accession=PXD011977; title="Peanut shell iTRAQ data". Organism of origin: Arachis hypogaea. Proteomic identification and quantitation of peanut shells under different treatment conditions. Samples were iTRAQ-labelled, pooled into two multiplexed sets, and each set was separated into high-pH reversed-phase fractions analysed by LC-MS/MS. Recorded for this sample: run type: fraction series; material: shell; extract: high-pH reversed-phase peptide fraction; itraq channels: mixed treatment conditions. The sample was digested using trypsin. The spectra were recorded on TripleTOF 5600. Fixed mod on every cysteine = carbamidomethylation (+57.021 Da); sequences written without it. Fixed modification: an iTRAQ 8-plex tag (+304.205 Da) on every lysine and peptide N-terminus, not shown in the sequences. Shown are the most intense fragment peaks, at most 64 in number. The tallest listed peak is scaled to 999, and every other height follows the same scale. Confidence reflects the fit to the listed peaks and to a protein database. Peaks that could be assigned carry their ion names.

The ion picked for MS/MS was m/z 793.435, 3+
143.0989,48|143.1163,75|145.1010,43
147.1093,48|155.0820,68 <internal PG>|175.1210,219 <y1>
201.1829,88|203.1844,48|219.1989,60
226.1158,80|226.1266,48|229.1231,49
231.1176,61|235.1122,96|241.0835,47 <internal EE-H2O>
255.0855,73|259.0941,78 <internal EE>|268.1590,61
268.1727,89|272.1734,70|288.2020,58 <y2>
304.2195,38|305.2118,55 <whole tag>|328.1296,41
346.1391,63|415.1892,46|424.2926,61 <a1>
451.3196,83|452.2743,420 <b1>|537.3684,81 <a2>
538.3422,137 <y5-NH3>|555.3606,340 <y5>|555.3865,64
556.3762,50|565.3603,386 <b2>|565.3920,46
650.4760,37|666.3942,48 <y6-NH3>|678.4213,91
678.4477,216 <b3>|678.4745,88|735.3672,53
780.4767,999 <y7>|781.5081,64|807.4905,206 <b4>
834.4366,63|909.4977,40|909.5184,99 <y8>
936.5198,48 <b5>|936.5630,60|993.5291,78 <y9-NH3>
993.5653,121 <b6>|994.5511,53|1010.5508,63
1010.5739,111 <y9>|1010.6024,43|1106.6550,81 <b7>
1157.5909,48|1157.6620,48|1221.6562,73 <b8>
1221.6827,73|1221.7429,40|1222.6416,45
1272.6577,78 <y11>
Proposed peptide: FLLEEGLDFTEPQPGLLR - 0.99
Mods: only the fixed ones | Formula: C103[13C]7H172N25[15N]O32 | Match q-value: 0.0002 | Residues the ladder does not order: P12-Q13, P14-L16